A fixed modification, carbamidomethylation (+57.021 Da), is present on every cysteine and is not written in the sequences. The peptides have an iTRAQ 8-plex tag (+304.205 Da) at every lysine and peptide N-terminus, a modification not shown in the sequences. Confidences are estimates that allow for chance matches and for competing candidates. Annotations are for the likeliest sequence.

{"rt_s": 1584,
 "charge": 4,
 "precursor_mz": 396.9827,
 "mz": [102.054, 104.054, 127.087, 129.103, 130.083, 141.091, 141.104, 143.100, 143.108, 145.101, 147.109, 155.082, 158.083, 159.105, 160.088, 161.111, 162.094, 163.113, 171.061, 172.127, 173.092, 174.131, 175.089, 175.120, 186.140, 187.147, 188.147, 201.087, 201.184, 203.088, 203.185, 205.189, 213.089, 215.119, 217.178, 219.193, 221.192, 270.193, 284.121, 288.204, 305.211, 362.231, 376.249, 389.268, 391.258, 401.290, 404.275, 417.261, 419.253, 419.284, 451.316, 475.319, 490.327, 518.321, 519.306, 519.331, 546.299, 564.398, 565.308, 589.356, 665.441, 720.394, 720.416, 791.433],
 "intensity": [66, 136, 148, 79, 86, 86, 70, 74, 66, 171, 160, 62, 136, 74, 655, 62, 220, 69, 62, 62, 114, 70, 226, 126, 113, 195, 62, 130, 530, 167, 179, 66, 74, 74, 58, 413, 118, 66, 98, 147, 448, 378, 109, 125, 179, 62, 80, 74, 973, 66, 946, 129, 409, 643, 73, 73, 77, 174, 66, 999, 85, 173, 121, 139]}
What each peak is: 451.316 y1, 564.398 y2, 665.441 y3, 362.231 b1, 419.253 b2, 518.321 b3, 589.356 b4, 720.394 b5, 791.433 b6, 391.258 a2, 490.327 a3, 173.092 internal-AE-CO, 201.087 internal-AE, 102.054 E immonium, 104.054 M immonium, 305.211 whole tag
Peptide: GGVAMAETLK (0.99)
Mods: only the fixed ones | Molecular formula: C55[13C]14H121N17[15N]2O20S | Precursor mass error: -9.4 ppm | Intensity explained: 49% | Cleavages seen: 9 of 9 | Source protein: Ran GTPase-activating protein 1 (Rangap1, P46061) | Species: Mus musculus | Measured neutral mass: 1583.902 Da

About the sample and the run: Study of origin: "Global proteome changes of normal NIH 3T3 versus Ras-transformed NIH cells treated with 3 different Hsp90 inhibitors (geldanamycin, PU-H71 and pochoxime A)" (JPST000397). The sample was obtained from Mus musculus. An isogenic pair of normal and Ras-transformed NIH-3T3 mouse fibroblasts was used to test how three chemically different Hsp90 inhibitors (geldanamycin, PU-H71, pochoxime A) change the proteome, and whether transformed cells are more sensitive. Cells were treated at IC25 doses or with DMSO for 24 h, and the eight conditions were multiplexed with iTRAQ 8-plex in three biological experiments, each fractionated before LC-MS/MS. Protein cleavage by trypsin. These spectra were measured on TripleTOF 5600.